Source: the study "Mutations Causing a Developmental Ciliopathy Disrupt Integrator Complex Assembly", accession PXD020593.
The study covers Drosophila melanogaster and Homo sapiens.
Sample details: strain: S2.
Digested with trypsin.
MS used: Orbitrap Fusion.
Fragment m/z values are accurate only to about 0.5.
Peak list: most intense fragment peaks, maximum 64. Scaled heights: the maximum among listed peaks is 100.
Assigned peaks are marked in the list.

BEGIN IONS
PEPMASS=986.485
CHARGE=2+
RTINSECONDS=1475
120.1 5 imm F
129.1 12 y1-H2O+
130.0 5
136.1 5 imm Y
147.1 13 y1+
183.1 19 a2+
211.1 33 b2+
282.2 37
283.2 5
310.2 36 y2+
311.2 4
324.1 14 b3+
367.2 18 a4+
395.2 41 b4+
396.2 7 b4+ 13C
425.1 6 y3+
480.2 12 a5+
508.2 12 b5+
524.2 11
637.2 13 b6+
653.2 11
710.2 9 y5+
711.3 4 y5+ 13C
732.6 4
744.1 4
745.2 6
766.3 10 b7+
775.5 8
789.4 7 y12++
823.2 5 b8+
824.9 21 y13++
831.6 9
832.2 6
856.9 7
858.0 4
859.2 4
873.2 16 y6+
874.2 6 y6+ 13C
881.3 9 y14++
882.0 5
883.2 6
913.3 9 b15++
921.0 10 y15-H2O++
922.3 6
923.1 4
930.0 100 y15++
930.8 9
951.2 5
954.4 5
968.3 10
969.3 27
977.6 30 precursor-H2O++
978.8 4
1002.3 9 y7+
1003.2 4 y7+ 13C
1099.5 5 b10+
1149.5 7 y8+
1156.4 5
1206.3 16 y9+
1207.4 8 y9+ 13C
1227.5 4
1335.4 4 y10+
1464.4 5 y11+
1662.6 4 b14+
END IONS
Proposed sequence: IPLALEEGFEYREDYK
Confidence in the match: 99%
PTMs: none
Backbone bonds with an ion: 14 of 15
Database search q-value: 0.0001
Stretches of unproven order: R12-E13